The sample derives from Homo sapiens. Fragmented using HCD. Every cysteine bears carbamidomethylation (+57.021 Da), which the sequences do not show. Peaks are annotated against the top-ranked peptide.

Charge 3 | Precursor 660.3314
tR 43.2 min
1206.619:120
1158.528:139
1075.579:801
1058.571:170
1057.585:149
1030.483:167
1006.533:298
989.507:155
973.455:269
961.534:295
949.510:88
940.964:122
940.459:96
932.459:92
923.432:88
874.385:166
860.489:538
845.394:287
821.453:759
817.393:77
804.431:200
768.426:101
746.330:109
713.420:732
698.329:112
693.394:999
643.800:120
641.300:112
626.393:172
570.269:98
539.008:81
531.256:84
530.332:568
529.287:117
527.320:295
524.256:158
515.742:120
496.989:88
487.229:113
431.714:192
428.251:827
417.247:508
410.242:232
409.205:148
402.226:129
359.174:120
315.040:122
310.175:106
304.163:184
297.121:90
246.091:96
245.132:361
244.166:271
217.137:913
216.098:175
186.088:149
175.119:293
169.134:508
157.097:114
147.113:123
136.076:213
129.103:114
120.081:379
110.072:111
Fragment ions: 175.119 [y1] | 417.247 [y3] | 530.332 [y4] | 693.394 [y5] | 821.453 [y6] | 949.510 [y7] | 1006.533 [y8] | 940.459 [y16 2+] | 157.097 [b2] | 304.163 [b3] | 570.269 [b5] | 641.300 [b6] | 698.329 [b7] | 845.394 [b8] | 973.455 [b9] | 487.229 [b9 2+] | 1030.483 [b10] | 515.742 [b10 2+] | 1158.528 [b11] | 643.800 [b12 2+] | 804.431 [y6-NH3] | 402.226 [y6-H2O 2+] | 989.507 [y8-NH3] | 129.103 [a2] | 186.088 [int(QG)] | 110.072 [imm(H)] | 120.081 [imm(F)] | 136.076 [imm(Y)] | 940.964 [y16 2+ isotope]
Possible peptides:
- VGFEHAGFQGQQYILER (99%)
PTMs: none | Precursor error: +1.3 ppm | Bond coverage: 14 of 16 | Protein match: Beta-crystallin A4 (CRYBA4, P53673) | Observed mass: 1977.972 Da | Stretches of unproven order: E4-H5, L15-E16